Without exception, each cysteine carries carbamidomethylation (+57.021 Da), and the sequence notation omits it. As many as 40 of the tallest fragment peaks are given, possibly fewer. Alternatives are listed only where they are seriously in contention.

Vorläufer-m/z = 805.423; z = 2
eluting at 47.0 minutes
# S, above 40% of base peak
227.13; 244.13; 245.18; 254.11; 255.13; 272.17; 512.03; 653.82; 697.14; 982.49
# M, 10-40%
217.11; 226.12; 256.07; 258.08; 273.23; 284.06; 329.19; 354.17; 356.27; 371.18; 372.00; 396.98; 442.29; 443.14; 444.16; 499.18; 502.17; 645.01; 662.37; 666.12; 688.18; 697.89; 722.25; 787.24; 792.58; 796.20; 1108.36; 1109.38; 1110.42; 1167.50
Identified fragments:
272.17  a2
356.27  y3-H2O
444.16  b4
502.17  y4
722.25  y6
796.20  precursor-H2O++
982.49  y8
1108.36  b10
1109.38  b10 isotope
Potential peptides:
1. WISGLAPYGYQLNK (confidence 90%)
Molecular formula: C77H112N18O20
Explained intensity: 26%
From protein: Resolvase homolog YokA (yokA, O32006)
Protein positions: 167-180
Observed mass: 1608.831 Da
Residues whose order the peaks leave open: W1-G4, L5-A6, P7-Y8, G9-Y10, Q11-K14

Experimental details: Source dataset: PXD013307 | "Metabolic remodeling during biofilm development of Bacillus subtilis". Origin (species): Bacillus subtilis subsp. subtilis NCIB 3610 = ATCC 6051 = DSM 10. Experimental condition: strain: NCIB 3610; material: pellicle biofilm cells; time: 32 h. Peptides were generated by digestion with trypsin. Frag. method: HCD. Fragment tolerance: 0.5 m/z.